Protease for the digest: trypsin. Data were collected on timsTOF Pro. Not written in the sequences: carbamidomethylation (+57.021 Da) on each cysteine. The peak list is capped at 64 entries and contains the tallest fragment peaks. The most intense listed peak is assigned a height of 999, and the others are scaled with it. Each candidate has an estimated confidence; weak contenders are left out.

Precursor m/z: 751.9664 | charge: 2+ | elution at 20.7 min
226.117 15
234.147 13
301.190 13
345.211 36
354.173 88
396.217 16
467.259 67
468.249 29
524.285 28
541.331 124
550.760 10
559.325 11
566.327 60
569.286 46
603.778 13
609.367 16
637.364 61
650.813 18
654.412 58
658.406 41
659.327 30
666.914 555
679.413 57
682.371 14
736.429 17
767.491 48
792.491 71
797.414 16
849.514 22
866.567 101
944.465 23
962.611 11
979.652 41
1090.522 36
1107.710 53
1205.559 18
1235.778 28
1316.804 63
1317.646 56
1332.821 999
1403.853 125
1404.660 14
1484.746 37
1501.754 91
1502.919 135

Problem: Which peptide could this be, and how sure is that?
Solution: VAPQQIVIIPVTPK
Conf.: 0.99
Could also be: nothing close

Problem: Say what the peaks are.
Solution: 1332.821 is y12, 666.914 is y12++, 1502.919 is parent, 1403.853 is y13, 541.331 is y5, 866.567 is y8, 354.173 is int. PQQ, 467.259 is int. PQQI, 637.364 is b6, 566.327 is int. PQQIV, 654.412 is y6, 679.413 is int. PQQIVI, 1107.710 is y10, 767.491 is y7, 658.406 is y12-NH3++, 979.652 is y9, 345.211 is y3, 524.285 is b5, 1235.778 is y11, 849.514 is b8, 736.429 is b7, 609.367 is a6, 396.217 is b4, 226.117 is int. PQ, 962.611 is b9
Probably mixed in: ALINFM(ox)NITGTYK/2 at m/z 751.39, with 559.325 is b5, 569.286 is y5, 682.371 is y6, 1090.522 is y9, 1317.646 is y11